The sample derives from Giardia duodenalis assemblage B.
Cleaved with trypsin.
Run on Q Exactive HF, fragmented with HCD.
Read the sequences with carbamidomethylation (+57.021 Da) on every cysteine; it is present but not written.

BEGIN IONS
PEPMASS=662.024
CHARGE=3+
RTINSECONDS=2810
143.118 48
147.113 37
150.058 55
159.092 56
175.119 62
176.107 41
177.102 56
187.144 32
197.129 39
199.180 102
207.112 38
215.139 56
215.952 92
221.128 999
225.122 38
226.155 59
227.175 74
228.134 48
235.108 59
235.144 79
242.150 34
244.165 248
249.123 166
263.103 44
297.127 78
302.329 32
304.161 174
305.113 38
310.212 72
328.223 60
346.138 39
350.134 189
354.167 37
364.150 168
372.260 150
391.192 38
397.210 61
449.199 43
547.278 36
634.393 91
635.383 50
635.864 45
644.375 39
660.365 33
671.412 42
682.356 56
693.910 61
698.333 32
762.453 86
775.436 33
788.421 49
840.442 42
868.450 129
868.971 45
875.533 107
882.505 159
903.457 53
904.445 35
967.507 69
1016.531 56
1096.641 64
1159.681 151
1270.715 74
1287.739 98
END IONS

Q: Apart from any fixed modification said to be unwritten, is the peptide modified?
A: No modifications to list.

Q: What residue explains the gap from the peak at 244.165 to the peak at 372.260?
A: Observed 128.095, residue mass 128.095, matched to lysine (K).

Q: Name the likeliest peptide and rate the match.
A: TFDAYVQGNILQYVKPK (0.99)

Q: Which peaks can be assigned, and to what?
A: y1 = 147.113, int(IL-CO) = 199.180, int(AY-CO) = 207.112, a2 = 221.128, y2-H2O = 226.155, int(IL) = 227.175, int(VQ) = 228.134, int(AY) = 235.108, int(LQ) = 242.150, y2 = 244.165, b2 = 249.123, int(FD) = 263.103, b3-H2O = 346.138, int(DAY) = 350.134, b3 = 364.150, y3 = 372.260, int(DAYV) = 449.199, y5 = 634.393, y11-NH3²⁺ = 635.864, y11²⁺ = 644.375, y12²⁺ = 693.910, y6 = 762.453, y13²⁺ = 775.436, y7 = 875.533, y10 = 1159.681, y11-NH3 = 1270.715, y11 = 1287.739

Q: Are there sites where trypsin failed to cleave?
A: Zero missed sites.

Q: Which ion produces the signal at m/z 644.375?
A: At m/z 644.375: y11²⁺, corresponding to the last 11 residues (QGNILQYVKPK), charge 2+.